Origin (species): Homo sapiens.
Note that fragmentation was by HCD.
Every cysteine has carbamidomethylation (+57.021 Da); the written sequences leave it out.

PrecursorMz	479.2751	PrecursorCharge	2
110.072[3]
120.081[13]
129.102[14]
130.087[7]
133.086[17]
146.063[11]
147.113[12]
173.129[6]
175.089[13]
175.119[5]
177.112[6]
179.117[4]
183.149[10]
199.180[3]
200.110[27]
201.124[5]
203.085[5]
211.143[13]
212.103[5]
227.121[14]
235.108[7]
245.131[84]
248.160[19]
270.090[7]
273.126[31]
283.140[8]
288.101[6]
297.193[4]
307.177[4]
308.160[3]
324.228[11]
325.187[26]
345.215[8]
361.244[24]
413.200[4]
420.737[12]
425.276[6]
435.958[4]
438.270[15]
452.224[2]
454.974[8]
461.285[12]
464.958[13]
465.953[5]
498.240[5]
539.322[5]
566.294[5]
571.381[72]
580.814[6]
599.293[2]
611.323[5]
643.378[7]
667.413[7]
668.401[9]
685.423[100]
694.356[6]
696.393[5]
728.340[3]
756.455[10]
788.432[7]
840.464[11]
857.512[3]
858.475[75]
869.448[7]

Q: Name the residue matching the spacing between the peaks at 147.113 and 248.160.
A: The separation is 101.047, consistent with threonine (T) at residue mass 101.048.

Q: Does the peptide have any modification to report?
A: No modifications to list.

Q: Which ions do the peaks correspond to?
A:
147.113: y1 +K
248.160: y2 +T
361.244: y3 +L
571.381: y5 +PI
685.423: y6 +N
756.455: y7 +A
129.102: y1-H2O
130.087: y1-NH3
667.413: y6-H2O
668.401: y6-NH3
283.140: internal ANP
324.228: internal PIL
325.187: internal NPI
425.276: internal PILT
438.270: internal NPIL

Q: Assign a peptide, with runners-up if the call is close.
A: NSANPILTK - good

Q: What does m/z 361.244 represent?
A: Ion: y3. m/z: 361.244. Corresponds to the last 3 residues (LTK), charge 1+.

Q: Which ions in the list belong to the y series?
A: y1, y2, y3, y5, y6 and y7.

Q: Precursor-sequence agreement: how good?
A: With a calculated m/z of 479.2718, the error comes to +6.8 ppm.